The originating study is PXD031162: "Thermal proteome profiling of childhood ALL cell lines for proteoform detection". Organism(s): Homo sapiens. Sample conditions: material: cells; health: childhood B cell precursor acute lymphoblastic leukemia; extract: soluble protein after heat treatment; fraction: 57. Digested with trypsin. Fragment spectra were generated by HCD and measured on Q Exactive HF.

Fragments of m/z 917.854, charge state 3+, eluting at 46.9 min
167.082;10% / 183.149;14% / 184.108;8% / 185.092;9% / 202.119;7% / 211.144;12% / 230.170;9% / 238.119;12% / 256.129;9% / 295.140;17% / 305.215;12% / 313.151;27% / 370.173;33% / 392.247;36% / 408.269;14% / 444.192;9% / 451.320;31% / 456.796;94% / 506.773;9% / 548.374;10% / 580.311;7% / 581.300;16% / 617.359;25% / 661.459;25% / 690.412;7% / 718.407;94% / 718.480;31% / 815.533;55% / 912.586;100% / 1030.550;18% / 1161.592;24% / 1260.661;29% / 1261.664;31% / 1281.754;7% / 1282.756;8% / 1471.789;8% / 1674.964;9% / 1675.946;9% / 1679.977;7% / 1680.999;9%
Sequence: (tmtpro)-SPQTPSQMVPLPSANPPGPLK(tmtpro), probability 0.99
Modified residues: a TMTpro tag on the N-terminus and a TMTpro tag on K21
Calculated mass: 2750.5286 Da
Bonds covered: 12 of 20
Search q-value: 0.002
Taxon: Homo sapiens
Precursor neutral mass: 2750.540 Da
Fragment annotation:
167.082;10% (internal PS-H2O) / 183.149;14% (internal PL-CO) / 184.108;8% (n/a) / 185.092;9% (internal PS) / 202.119;7% (n/a) / 211.144;12% (internal PL) / 230.170;9% (n/a) / 238.119;12% (internal PSA-H2O) / 256.129;9% (internal PSA) / 295.140;17% (internal PSQ-H2O) / 305.215;12% (whole tag) / 313.151;27% (internal PSQ) / 370.173;33% (internal PSAN) / 392.247;36% (b1) / 408.269;14% (y5^2) / 444.192;9% (internal PSQM) / 451.320;31% (y1) / 456.796;94% (y6^2) / 506.773;9% (n/a) / 548.374;10% (n/a) / 580.311;7% (internal PLPSAN) / 581.300;16% (n/a) / 617.359;25% (b3) / 661.459;25% (y3) / 690.412;7% (a4) / 718.407;94% (b4) / 718.480;31% (y4) / 815.533;55% (y5) / 912.586;100% (y6) / 1030.550;18% (b7) / 1161.592;24% (b8) / 1260.661;29% (b9) / 1261.664;31% (b9+i) / 1281.754;7% (y10) / 1282.756;8% (y10+i) / 1471.789;8% (n/a) / 1674.964;9% (n/a) / 1675.946;9% (n/a) / 1679.977;7% (n/a) / 1680.999;9% (n/a)